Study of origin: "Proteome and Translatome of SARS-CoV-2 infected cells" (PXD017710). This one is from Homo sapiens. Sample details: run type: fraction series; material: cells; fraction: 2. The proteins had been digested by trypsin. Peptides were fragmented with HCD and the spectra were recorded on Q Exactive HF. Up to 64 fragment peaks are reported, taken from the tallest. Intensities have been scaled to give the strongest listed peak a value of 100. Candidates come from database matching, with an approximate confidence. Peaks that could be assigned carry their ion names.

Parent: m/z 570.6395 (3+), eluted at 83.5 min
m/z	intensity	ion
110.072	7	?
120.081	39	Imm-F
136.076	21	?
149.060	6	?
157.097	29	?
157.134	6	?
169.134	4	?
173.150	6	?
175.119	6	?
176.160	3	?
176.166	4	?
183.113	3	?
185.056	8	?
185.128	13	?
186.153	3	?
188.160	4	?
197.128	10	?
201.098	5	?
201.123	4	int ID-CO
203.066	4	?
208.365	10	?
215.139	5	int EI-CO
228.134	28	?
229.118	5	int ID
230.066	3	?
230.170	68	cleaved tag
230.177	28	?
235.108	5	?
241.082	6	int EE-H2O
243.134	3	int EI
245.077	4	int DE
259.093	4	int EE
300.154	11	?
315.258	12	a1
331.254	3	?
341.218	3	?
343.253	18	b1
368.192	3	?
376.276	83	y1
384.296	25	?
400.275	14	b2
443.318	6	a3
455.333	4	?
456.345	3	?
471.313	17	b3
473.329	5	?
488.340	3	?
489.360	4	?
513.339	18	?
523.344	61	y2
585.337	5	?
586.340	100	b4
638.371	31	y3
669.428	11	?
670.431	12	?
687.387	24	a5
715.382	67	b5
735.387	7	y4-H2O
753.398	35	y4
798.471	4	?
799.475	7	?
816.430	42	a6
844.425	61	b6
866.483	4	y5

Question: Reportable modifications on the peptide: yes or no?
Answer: Yes, this peptide carries a TMT 6/10/11-plex tag on the N-terminus and a TMT 6/10/11-plex tag on K11.

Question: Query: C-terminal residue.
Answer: K, lysine.

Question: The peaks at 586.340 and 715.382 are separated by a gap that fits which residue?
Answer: A difference of 129.042 is observed; it matches glutamate (E), residue mass 129.043.

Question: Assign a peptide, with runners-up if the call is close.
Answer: (+229.16)-IGADEEIDDFK(+229.16), 99%